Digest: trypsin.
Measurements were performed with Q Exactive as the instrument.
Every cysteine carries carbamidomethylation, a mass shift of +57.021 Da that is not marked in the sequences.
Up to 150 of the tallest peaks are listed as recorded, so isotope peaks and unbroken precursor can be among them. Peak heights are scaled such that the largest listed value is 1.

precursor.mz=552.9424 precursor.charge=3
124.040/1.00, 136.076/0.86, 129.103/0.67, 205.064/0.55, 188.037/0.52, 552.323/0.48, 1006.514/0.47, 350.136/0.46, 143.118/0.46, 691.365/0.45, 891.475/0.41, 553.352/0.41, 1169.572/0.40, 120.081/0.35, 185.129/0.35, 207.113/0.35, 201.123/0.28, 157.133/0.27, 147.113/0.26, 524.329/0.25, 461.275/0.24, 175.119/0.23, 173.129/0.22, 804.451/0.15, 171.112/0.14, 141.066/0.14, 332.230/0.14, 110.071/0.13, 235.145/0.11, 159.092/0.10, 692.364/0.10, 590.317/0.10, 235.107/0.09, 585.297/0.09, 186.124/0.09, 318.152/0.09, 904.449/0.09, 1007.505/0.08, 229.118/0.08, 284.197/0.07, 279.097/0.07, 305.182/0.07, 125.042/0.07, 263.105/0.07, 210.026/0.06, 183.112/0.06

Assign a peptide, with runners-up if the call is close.
#1 GM[Oxidation]LAVYDSLTEEGKK: confident

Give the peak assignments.
147.113 = y(1) | 332.230 = y(3) | 461.275 = y(4) | 590.317 = y(5) | 691.365 = y(6) | 804.451 = y(7) | 891.475 = y(8) | 1006.514 = y(9) | 1169.572 = y(10) | 585.297 = y(10)^2 | 205.064 = b(2) | 318.152 = b(3) | 129.103 = y(1)-H2O | 141.066 = b(2)-CH4SO | 284.197 = int. LAV | 136.076 = imm(Y) | 692.364 = y(6) M+1